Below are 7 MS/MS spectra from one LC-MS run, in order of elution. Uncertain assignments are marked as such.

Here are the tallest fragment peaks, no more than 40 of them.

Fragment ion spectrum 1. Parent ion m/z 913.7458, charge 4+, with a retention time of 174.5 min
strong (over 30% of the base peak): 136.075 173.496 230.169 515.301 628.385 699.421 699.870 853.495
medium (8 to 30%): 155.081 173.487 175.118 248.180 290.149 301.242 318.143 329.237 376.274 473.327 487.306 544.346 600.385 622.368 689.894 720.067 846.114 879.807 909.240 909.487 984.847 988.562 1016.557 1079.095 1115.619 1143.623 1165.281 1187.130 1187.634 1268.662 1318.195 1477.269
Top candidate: [TMT6plex]-VGEIAPGYVYSEYEK[TMT6plex]EYEK[TMT6plex]EQALIR with an M+1 precursor, very high, 99%
Neutral mass: 3650.954 Da (M+1 peak)
Marked peaks:
ion	m/z
y1	175.118
y5	600.385
y9++	689.894
y11+++	622.368
y13++	1079.095
y14++	1143.623
y15++	1187.130
y16++	1268.662
y16+++	846.114
y17++	1318.195
y20+++	984.847
b1	329.237
b3	515.301
b4	628.385
b5	699.421
b7	853.495
b8	1016.557
b9	1115.619
y12-H2O++	988.562
a1	301.242
a3	487.306
p-NH3++++	909.240
internal PG	155.081
internal PGY	318.143
immonium Y	136.075
whole tag	230.169
p-NH3++++ isotope	909.487
y15++ isotope	1187.634

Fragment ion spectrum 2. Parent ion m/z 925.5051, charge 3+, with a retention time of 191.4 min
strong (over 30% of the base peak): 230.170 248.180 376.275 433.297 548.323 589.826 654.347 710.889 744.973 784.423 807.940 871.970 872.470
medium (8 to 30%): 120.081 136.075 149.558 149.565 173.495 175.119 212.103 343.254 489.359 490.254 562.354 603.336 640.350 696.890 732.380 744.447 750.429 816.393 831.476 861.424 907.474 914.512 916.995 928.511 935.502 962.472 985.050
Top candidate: [TMT6plex]-MELEETINVWK[TMT6plex]QRTHIMR with an M+2 precursor, moderate, 70%; alternatively [TMT6plex]-MELEETIN[Deamidated]VWK[TMT6plex]QRTHIMR with an M+1 precursor, very low, 10%; alternatively [TMT6plex]-MELEETINVWK[TMT6plex]Q[Deamidated]RTHIMR with an M+1 precursor, very low, 5%
The extra dalton could be deamidation or an isotope peak.
Neutral mass: 2773.493 Da (M+2 peak)
Marked peaks (top candidate):
ion	m/z
y1	175.119
b2	490.254
b3	603.336
b4	732.380
b5	861.424
b6	962.472
whole tag	230.170

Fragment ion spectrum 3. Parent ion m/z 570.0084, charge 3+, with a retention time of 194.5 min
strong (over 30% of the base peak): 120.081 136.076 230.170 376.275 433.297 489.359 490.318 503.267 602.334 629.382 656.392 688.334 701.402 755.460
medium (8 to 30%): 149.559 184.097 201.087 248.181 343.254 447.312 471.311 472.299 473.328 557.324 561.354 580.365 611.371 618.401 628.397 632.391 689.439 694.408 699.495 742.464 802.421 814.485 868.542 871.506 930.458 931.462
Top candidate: [TMT6plex]-ASDVVLGFAELK[TMT6plex] with an M+1 precursor, very high, 99%
Neutral mass: 1707.003 Da (M+1 peak)
Marked peaks:
ion	m/z
y1	376.275
y2	489.359
y3	618.401
y4	689.439
b3	503.267
b4	602.334
b5	701.402
b6	814.485
b7	871.506
internal AE	201.087
immonium F	120.081
whole tag	230.170

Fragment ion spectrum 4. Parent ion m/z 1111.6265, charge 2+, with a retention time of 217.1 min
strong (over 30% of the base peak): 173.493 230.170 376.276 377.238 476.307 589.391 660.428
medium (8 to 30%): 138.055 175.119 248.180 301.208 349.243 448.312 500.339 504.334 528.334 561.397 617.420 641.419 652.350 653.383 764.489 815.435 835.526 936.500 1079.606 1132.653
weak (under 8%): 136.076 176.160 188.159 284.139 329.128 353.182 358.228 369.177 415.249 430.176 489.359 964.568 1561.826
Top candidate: [TMT6plex]-FVLAPC[Carbamidomethyl]ATPAEAFIQK[TMT6plex] with an M+1 precursor, very high, 99%
Neutral mass: 2221.238 Da (M+1 peak)
Marked peaks:
ion	m/z
y1	376.276
y2	504.334
y3	617.420
y4	764.489
y5	835.526
y6	964.568
y8	1132.653
y12	1561.826
b1	377.238
b2	476.307
b3	589.391
b4	660.428
a1	349.243
a2	448.312
a3	561.397
internal APC[Carbamidomethyl]	329.128
internal PAEA	369.177
internal PC[Carbamidomethyl]AT	430.176
whole tag	230.170

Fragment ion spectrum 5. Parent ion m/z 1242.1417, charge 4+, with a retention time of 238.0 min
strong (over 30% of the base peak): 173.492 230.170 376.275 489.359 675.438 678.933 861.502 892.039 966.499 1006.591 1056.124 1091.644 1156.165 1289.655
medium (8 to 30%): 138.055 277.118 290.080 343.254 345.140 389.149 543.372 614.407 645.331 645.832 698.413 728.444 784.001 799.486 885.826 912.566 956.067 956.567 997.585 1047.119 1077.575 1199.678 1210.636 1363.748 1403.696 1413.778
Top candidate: [TMT6plex]-LTVAGGAISK[TMT6plex]PLTDQTVAESQEAVFEC[Carbamidomethyl]EVANPDSEGEWLK[TMT6plex] with an M+2 precursor, high, 90%
Neutral mass: 4964.538 Da (M+2 peak)
Marked peaks:
ion	m/z
y1	376.275
y2	489.359
y3	675.438
y5	861.502
y7	1077.575
y9	1289.655
y9++	645.331
y10	1403.696
b1	343.254
b3	543.372
b4	614.407
b6	728.444
b7	799.486
b8	912.566
b10++	678.933
b12++	784.001
b14++	892.039
b15++	956.067
b16++	1006.591
b17++	1056.124
b18++	1091.644
b19++	1156.165
b20++	1199.678
b23++	1363.748
b16-H2O++	997.585
b17-H2O++	1047.119
internal FE	277.118
internal EC[Carbamidomethyl]	290.080
internal TDQ	345.140
internal C[Carbamidomethyl]EV	389.149
whole tag	230.170
y9++ isotope	645.832
b15++ isotope	956.567

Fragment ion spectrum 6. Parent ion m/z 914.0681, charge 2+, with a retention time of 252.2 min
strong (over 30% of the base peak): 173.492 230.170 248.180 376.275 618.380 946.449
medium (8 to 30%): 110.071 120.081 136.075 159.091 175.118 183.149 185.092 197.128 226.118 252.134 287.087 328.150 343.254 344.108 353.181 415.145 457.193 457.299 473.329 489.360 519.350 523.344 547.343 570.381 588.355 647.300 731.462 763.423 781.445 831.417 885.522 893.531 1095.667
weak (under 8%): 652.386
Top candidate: [TMT6plex]-FGLAIPIPSLPDK[TMT6plex] with an M+1 precursor, very high, 99%
Neutral mass: 1826.122 Da (M+1 peak)
Marked peaks:
ion	m/z
y1	376.275
y3	588.355
y6	885.522
y8	1095.667
b3	547.343
b4	618.380
b5	731.462
a3	519.350
immonium F	120.081
whole tag	230.170

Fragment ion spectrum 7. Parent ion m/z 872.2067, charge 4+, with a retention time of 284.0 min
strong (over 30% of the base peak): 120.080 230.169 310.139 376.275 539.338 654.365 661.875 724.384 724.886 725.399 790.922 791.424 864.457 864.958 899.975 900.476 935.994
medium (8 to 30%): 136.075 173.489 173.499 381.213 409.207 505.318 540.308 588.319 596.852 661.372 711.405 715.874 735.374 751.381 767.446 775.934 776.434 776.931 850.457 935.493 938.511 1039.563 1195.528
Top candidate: [TMT6plex]-FSK[TMT6plex]EEIEQMFAAFPPDVTGNLDYK[TMT6plex] + a sodium ion in place of a proton (+21.982 Da) (site open), high, 90%
Neutral mass: 3484.798 Da
Marked peaks:
ion	m/z
y1	376.275
y2	539.338
y3	654.365
y4	767.446
y6	938.511
y7	1039.563
y11++	735.374
b5++	540.308
b6++	596.852
b7++	661.372
b8++	725.399
b9++	790.922
b10++	864.457
b11++	899.975
b12++	935.493
immonium F	120.080
immonium Y	136.075
whole tag	230.169
b7++ isotope	661.875
b9++ isotope	791.424
b10++ isotope	864.958
b11++ isotope	900.476
b12++ isotope	935.994

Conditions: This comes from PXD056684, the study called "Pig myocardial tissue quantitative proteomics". Sample from Sus scrofa domesticus. Cleaved with trypsin. The mass spectrometer used was Orbitrap Fusion, with HCD as the fragmentation method.